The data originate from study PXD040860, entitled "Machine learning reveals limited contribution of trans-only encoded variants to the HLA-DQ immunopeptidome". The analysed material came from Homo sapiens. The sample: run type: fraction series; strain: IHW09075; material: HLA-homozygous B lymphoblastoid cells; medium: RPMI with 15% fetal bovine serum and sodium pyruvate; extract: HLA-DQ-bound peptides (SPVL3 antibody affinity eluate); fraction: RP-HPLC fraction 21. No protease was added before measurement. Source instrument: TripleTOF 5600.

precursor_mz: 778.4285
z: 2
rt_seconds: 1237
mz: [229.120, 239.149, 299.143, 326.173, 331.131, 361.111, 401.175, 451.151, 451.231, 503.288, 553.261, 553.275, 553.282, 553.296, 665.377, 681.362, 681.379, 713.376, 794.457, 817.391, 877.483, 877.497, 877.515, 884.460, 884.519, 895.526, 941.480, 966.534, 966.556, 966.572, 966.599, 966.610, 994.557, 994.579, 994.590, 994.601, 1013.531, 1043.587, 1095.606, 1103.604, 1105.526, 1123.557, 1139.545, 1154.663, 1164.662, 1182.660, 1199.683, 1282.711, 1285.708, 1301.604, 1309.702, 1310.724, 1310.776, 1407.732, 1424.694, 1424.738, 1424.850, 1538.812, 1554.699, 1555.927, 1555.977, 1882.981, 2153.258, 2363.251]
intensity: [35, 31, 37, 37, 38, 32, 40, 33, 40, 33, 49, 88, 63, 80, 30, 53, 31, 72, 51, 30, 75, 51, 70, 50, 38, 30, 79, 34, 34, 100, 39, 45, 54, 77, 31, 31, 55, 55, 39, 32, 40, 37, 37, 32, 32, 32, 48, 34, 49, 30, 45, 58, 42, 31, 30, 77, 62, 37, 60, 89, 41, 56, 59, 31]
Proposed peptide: [Gln->pyro-Glu]-QGRLDKLTVTSQNL
Confidence in the match: secure
Chemical formula: C66H114N20O23 | Theoretical neutral mass: 1554.8366 Da | Precursor mass error: +3.8 ppm | Share of listed intensity explained: 28% | Cleavages seen: 9 of 13 | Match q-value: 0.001 | Measured neutral mass: 1554.842 Da
Peak annotations:
ion	m/z
b5+	553.28
b6+	681.36
b7+	794.46
b8+	895.53
b9+	994.58
b10+	1095.61
b11+	1182.66
b12+	1310.72
b13+	1424.74
y2-NH3+	229.12
b8-H2O+	877.48
b11-H2O+	1164.66
b13-NH3+	1407.73
a9+	966.57
a11+	1154.66
a12+	1282.71